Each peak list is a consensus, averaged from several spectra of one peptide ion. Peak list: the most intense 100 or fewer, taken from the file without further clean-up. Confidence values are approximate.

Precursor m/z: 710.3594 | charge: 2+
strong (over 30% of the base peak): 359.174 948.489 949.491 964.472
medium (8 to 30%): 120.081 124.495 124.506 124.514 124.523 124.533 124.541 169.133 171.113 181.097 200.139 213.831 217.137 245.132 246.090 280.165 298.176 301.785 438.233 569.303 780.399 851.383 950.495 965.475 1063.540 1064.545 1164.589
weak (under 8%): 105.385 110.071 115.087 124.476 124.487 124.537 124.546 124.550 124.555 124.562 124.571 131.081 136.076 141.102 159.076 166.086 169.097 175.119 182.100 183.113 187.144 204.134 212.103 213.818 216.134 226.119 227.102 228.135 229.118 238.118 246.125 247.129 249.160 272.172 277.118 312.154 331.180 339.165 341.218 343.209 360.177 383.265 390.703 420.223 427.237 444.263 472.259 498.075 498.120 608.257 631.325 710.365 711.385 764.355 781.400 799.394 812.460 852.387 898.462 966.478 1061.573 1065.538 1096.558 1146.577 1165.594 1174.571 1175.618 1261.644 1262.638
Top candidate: GTPTVISRPESEF - near certain, 99%
Mods: none; Share of listed intensity explained: 30%; Backbone bonds with an ion: 8 of 12; Protein match: Iron-sulfur cluster carrier protein (mrp, P0AF08)
Annotated peaks: [(120.081, "immonium F"), (131.081, "a2+"), (159.076, "b2+"), (166.086, "y1+"), (228.135, "a3+"), (238.118, "b3-H2O+"), (277.118, "y2-H2O+"), (280.165, "internal PTV-H2O"), (298.176, "internal PTV"), (339.165, "b4-H2O+"), (438.233, "b5-H2O+"), (608.257, "y5+"), (631.325, "y11++"), (710.365, "precursor++"), (764.355, "y6+"), (812.460, "b8+"), (851.383, "y7+"), (852.387, "y7+ isotope"), (964.472, "y8+"), (965.475, "y8+ isotope"), (966.478, "y8+ 2nd isotope"), (1063.540, "y9+"), (1064.545, "y9+ isotope"), (1065.538, "y9+ 2nd isotope"), (1146.577, "y10-H2O+"), (1164.589, "y10+"), (1165.594, "y10+ isotope"), (1261.644, "y11+"), (1262.638, "y11+ isotope")]

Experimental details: The biological material was derived from Escherichia coli. These are HCD spectra.